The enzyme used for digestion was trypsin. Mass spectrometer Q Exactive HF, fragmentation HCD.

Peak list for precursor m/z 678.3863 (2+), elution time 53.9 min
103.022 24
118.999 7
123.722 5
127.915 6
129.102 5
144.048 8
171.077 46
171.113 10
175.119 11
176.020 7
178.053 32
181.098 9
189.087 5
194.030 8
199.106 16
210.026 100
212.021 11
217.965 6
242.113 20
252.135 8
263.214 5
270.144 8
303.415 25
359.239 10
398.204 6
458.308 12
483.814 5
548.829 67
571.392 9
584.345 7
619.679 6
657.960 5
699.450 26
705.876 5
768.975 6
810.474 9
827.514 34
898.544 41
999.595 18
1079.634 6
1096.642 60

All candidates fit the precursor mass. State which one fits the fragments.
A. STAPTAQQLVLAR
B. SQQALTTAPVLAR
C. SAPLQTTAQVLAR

Answer: A

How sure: 0.99
Matched peaks:
  171.077 b(2)-18
  171.113 internal-PT-28
  175.119 y(1)
  181.098 internal-PT-18
  189.087 b(2)
  199.106 internal-PT
  242.113 b(3)-18
  252.135 internal-TAP-18
  270.144 internal-TAP
  359.239 y(3)
  398.204 internal-PTAQ
  458.308 y(4)
  548.829 y(10)^2
  571.392 y(5)
  584.345 y(11)^2
  699.450 y(6)
  827.514 y(7)
  898.544 y(8)
  999.595 y(9)
  1096.642 y(10)